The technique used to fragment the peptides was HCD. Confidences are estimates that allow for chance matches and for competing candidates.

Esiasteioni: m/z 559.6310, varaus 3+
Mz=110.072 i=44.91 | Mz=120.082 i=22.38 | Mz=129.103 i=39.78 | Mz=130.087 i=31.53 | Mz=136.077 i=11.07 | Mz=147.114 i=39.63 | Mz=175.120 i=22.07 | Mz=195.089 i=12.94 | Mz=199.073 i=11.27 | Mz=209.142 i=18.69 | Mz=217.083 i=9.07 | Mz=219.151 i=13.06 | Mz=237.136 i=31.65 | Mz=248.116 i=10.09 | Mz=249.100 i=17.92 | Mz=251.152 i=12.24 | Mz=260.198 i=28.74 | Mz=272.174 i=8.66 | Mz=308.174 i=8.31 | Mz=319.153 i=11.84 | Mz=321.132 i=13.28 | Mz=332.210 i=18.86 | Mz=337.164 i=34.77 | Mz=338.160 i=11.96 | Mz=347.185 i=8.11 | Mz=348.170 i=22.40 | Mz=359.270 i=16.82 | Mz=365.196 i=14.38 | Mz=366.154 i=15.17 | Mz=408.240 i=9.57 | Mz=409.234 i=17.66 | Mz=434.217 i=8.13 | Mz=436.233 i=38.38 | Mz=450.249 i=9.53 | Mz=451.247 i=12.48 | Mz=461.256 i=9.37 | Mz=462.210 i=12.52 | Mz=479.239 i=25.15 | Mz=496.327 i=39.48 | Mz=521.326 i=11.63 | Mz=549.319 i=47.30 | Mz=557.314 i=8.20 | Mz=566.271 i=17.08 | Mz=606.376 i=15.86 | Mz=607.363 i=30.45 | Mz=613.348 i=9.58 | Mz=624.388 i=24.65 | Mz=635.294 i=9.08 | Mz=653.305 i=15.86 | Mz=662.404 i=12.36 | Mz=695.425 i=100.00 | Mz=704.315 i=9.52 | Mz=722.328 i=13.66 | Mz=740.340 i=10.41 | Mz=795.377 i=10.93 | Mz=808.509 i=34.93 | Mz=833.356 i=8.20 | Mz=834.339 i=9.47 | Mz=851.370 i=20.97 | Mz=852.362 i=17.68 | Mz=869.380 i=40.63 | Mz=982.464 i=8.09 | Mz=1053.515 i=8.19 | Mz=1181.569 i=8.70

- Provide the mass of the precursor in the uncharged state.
  In daltons, 1675.871, from (m/z − 1.00728) × 3.

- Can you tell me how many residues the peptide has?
  The peptide has 16 residues.

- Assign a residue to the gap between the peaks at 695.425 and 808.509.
  The interval measures 113.084 and matches leucine or isoleucine (L/I), residue mass 113.084.

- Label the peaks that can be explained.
  110.072: immonium H
129.103: y1-H2O+
130.087: y1-NH3+
147.114: y1+
195.089: int(GH)
199.073: int(SE-H2O)
209.142: int(HV-CO)
217.083: int(SE)
237.136: int(HV)
251.152: int(HL)
260.198: y2+
308.174: int(GHL)
337.164: int(AQH)
338.160: a4+
359.270: y3+
365.196: int(QHV)
366.154: b4+
436.233: int(AQHV)
450.249: int(LAQH)
451.247: a5+
462.210: b5-NH3+
479.239: b5+
496.327: y4+
566.271: b6+
607.363: y5-NH3+
624.388: y5+
635.294: b7-H2O+
653.305: b7+
695.425: y6+
722.328: b8-H2O+
740.340: b8+
808.509: y7+
851.370: b9-H2O+
869.380: b9+
982.464: b10+
1181.569: b12+

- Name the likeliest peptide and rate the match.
  GNGHLSSSELAQHVLK 99%

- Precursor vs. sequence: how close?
  Calculated m/z: 559.6287; error: +4.2 ppm.